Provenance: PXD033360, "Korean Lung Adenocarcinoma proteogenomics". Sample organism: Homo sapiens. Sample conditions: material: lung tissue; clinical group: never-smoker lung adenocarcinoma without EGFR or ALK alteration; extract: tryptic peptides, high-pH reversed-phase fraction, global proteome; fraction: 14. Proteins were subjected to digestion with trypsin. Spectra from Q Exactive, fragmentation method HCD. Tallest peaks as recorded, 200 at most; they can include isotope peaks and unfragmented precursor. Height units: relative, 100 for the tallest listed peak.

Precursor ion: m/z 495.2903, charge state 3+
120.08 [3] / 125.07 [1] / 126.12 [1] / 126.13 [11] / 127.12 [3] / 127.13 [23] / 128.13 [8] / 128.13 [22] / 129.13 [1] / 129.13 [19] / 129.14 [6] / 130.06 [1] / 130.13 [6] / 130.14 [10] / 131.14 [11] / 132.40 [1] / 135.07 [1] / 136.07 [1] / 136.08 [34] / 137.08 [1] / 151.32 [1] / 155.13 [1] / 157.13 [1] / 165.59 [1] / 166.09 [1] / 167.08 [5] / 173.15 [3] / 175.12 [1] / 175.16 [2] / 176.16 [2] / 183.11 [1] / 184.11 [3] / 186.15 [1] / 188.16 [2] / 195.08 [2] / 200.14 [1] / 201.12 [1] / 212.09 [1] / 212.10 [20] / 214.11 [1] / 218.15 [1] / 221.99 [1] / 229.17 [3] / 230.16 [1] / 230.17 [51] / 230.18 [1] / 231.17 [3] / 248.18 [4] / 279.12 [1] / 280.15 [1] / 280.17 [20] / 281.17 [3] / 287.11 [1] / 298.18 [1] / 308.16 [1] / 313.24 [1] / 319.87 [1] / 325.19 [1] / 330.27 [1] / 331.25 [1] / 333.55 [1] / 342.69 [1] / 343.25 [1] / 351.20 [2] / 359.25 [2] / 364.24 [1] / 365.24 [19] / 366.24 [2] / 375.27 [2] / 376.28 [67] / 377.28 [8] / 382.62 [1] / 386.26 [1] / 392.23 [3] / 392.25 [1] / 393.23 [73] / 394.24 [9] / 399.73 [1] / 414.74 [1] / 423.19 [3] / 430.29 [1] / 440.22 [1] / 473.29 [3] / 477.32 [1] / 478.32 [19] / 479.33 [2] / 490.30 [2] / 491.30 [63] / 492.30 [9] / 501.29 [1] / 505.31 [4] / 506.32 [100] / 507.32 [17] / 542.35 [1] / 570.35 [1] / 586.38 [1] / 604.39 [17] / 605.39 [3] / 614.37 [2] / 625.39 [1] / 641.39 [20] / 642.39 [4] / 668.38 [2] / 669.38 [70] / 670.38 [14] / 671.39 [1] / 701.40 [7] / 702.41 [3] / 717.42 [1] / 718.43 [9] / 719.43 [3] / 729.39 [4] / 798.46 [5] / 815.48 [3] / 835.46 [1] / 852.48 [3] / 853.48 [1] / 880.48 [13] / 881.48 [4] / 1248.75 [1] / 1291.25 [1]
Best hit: (tmt)-YLYPNIDK(tmt)
Reliability: 99%
Alternatives: nothing close
Formula: C65[13C]8H112N12[15N]2O18; Calculated mass: 1482.8488 Da; Cleavages seen: 7 of 7
Explained peaks: 126.12 [tag reporter]; 126.13 [tag reporter]; 127.12 [tag reporter]; 127.13 [tag reporter]; 128.13 [tag reporter]; 128.13 [tag reporter]; 129.13 [tag reporter]; 129.13 [tag reporter]; 129.14 [tag reporter]; 130.13 [tag reporter]; 130.14 [tag reporter]; 131.14 [tag reporter]; 136.08 [immonium Y]; 137.08 [immonium Y isotope]; 184.11 [internal PN-28]; 212.10 [internal PN]; 230.17 [whole tag]; 231.17 [whole tag isotope]; 325.19 [internal PNI]; 351.20 [y4-17^2+]; 359.25 [y1-17]; 365.24 [a1]; 366.24 [a1 isotope]; 376.28 [y1]; 377.28 [y1 isotope]; 393.23 [b1]; 394.24 [b1 isotope]; 399.73 [y5-17^2+]; 440.22 [internal PNID]; 473.29 [y2-18]; 478.32 [a2]; 479.33 [a2 isotope]; 491.30 [y2]; 492.30 [y2 isotope]; 506.32 [b2]; 507.32 [b2 isotope]; 586.38 [y3-18]; 604.39 [y3]; 605.39 [y3 isotope]; 641.39 [a3]; 642.39 [a3 isotope]; 669.38 [b3]; 670.38 [b3 isotope]; 671.39 [b3 2nd isotope]; 701.40 [y4-17]; 702.41 [y4-17 isotope]; 718.43 [y4]; 719.43 [y4 isotope]; 798.46 [y5-17]; 815.48 [y5]; 852.48 [a5]; 853.48 [a5 isotope]; 880.48 [b5]; 881.48 [b5 isotope]